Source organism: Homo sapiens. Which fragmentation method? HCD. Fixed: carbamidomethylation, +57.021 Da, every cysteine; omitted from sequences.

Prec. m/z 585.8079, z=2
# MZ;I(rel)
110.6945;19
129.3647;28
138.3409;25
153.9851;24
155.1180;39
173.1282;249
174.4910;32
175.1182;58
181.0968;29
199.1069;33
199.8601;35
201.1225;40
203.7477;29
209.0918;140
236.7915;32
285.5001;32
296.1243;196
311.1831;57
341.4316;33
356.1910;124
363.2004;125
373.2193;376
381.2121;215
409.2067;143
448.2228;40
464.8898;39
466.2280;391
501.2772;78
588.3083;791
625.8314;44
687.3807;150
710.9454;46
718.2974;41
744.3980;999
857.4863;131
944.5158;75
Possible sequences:
1. EPSLGVSQPTR | 99%
Molecular formula: C49H83N15O18
Calculated mass: 1169.6041 Da
Precursor mass error: -2.4 ppm
Share of listed intensity explained: 80%
Bonds covered: 8 of 10
Protein match: Branched-chain-amino-acid aminotransferase, mitochondrial (BCAT2, O15382)
Location: 177-187
Organism: Homo sapiens
Measured neutral mass: 1169.601 Da
Annotated peaks:
- SL-CO internal, 173.1282
- y1, 175.1182
- a2, 199.1069
- SL internal, 201.1225
- b2-H2O, 209.0918
- b3-H2O, 296.1243
- y3-NH3, 356.1910
- y3, 373.2193
- b4-H2O, 409.2067
- b5-H2O, 466.2280
- y4, 501.2772
- y5, 588.3083
- y6, 687.3807
- y7, 744.3980
- y8, 857.4863
- y9, 944.5158